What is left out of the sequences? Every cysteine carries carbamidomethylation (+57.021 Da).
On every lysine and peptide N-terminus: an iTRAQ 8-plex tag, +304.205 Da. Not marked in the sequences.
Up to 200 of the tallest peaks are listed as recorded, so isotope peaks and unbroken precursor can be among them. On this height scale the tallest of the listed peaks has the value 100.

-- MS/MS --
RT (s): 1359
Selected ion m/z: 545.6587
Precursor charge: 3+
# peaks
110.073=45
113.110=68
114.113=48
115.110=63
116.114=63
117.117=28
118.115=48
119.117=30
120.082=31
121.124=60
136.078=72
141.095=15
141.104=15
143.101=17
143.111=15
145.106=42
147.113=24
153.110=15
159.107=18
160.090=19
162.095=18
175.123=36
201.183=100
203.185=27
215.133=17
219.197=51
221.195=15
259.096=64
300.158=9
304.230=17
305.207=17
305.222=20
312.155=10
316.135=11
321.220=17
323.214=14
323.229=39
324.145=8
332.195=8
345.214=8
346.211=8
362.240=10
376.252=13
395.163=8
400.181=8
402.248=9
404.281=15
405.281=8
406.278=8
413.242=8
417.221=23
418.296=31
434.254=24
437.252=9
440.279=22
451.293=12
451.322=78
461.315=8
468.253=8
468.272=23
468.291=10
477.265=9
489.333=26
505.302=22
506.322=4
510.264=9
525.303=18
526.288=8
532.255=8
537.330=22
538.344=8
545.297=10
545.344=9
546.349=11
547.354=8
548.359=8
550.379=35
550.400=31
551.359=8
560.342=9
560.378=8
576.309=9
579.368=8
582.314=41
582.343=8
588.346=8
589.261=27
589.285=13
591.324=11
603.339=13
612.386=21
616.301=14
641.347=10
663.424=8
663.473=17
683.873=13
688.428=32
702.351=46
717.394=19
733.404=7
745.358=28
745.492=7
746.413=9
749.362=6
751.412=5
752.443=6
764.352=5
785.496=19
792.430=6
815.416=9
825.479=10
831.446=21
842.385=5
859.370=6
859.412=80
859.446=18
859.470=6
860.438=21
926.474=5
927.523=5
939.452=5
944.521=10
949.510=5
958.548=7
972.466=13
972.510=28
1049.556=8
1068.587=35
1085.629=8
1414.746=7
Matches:
1. YGGYNIIVK (very high)
Mods: only the fixed ones
Calculated mass: 1633.9653 Da
Precursor mass error: -6.7 ppm
Explained intensity: 31%
From protein: Expansin-like B8 (Ahy_Scaffold1g107067, A0A444WUE6)
Protein positions: 146-154
Order not shown by the fragments: Y4-N5
Ions assigned: 113.110 is tag reporter; 114.113 is tag reporter; 115.110 is tag reporter; 116.114 is tag reporter; 117.117 is tag reporter; 118.115 is tag reporter; 119.117 is tag reporter; 136.078 is Y immonium; 440.279 is a(1); 451.322 is y(1); 468.272 is b(1); 525.303 is b(2); 550.379 is y(2); 582.314 is b(3); 663.473 is y(3); 842.385 is b(5)-NH3; 859.412 is b(5); 972.510 is b(6); 1068.587 is b(7)-NH3

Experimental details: organism=Arachis hypogaea. Sample details: run type: fraction series; material: shell; extract: high-pH reversed-phase peptide fraction; itraq channels: mixed treatment conditions. Protease for the digest: trypsin. Note that the instrument was TripleTOF 5600.